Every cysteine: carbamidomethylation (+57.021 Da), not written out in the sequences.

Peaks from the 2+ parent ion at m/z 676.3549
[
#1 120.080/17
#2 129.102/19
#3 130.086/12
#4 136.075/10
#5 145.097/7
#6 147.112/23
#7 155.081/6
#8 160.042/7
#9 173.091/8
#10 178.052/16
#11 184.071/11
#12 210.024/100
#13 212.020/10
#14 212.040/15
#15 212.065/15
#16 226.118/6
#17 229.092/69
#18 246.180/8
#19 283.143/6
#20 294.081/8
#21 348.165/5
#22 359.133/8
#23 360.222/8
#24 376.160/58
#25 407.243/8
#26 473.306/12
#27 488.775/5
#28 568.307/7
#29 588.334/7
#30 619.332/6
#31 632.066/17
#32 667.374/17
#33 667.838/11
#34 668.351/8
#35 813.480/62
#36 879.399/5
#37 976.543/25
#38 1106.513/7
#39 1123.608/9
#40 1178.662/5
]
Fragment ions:
229.09	b2
813.48	y7
376.16	b3
976.54	y8
147.11	y1
129.10	y1-H2O
667.37	int(PKDINV)
120.08	imm(F)
212.07	b2-NH3
473.31	y4
130.09	y1-NH3
667.84	prec-NH3^2+
136.08	imm(Y)
1123.61	y9
407.24	y7^2+
359.13	b3-NH3
360.22	y3
246.18	y2
568.31	int(PKDIN)
588.33	y5
1106.51	b9
619.33	y10^2+
488.78	y8^2+
348.17	a3
879.40	b7
Possible identities:
1. NNFYPKDINVK, 99%
Modified residues: none
Chemical formula: C62H94N16O18
Theoretical neutral mass: 1350.6932 Da
Mass error: +1.5 ppm
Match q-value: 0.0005
Neutral mass: 1350.695 Da
Specificity: one end was not made by the enzyme
Residues the ladder does not order: P5-K6

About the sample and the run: Species listed for the study: Homo sapiens and Mus musculus. The digest was prepared with trypsin. Instrument for these spectra: Q Exactive.